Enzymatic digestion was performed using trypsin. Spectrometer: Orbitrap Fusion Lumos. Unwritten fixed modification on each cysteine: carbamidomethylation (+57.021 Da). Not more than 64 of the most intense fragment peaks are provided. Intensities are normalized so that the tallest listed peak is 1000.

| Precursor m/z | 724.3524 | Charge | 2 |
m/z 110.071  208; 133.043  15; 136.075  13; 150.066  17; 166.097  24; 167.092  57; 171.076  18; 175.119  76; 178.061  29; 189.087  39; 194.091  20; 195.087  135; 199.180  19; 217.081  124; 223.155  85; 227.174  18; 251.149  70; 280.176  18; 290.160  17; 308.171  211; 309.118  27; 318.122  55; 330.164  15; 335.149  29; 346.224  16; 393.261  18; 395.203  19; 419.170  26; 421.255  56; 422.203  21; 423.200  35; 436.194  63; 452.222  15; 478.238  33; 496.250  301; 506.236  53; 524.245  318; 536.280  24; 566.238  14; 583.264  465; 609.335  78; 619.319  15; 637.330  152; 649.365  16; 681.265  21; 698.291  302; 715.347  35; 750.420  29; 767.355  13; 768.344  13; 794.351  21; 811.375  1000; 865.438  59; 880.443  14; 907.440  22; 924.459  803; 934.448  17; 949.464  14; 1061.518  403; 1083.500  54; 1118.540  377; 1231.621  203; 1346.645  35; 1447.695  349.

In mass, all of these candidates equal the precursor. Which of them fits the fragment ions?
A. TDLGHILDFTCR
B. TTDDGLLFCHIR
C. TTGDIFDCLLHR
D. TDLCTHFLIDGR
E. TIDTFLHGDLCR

TDLGHILDFTCR, listed as A.

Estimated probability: 0.99
Fragment annotation: y(6) (811.38) | y(7) (924.46) | y(4) (583.26) | y(8) (1061.52) | y(9) (1118.54) | prec (1447.70) | b(5) (524.25) | y(5) (698.29) | a(5) (496.25) | internal LGH (308.17) | immonium H (110.07) | y(10) (1231.62) | b(6) (637.33) | internal GH (195.09) | b(2) (217.08) | internal HI-CO (223.16) | a(6) (609.34) | y(1) (175.12) | internal HI (251.15) | y(3) (436.19) | b(8) (865.44) | internal GH-CO (167.09) | internal LGHI (421.26) | y(2)-NH3 (318.12) | b(5)-H2O (506.24) | a(2) (189.09) | y(11) (1346.65) | internal DLGH (423.20) | prec-H2O++ (715.35) | y(2) (335.15) | b(7) (750.42) | y(3)-NH3 (419.17) | y(7)-NH3 (907.44) | y(5)-NH3 (681.27) | y(6)-NH3 (794.35) | internal IL-CO (199.18) | internal IL (227.17) | b(6)-H2O (619.32) | b(3) (330.16) | immonium C(cam) (133.04) | y(4)-NH3 (566.24)